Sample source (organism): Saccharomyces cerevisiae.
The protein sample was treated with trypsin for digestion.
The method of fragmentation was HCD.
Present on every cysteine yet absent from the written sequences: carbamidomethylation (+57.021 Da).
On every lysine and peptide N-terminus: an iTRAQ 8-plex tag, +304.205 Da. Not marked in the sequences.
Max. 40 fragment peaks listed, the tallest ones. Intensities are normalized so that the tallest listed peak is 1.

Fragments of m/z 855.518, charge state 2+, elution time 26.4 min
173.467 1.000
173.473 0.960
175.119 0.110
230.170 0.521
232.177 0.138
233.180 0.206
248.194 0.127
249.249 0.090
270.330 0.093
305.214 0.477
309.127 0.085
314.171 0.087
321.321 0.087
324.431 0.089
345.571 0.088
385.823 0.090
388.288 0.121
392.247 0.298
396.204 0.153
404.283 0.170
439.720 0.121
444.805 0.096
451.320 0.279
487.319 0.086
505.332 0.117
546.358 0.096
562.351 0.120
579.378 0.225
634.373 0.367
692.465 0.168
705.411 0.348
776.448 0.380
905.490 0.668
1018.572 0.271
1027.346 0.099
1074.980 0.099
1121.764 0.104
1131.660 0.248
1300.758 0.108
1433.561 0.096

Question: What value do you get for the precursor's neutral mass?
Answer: By the relation M = (m/z − 1.00728) × 2, M is 1709.021 Da.

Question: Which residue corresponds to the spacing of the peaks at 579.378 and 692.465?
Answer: Subtraction gives 113.087, which matches the residue mass of leucine or isoleucine (L/I) (113.084).

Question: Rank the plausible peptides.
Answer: SLEAAEILQK (firm, 99%)

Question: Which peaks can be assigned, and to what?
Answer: 305.21 whole tag; 314.17 internal LEA; 392.25 b1; 451.32 y1; 487.32 b2-H2O; 505.33 b2; 562.35 y2-NH3; 579.38 y2; 634.37 b3; 692.47 y3; 705.41 b4; 776.45 b5; 905.49 b6; 1018.57 b7; 1131.66 b8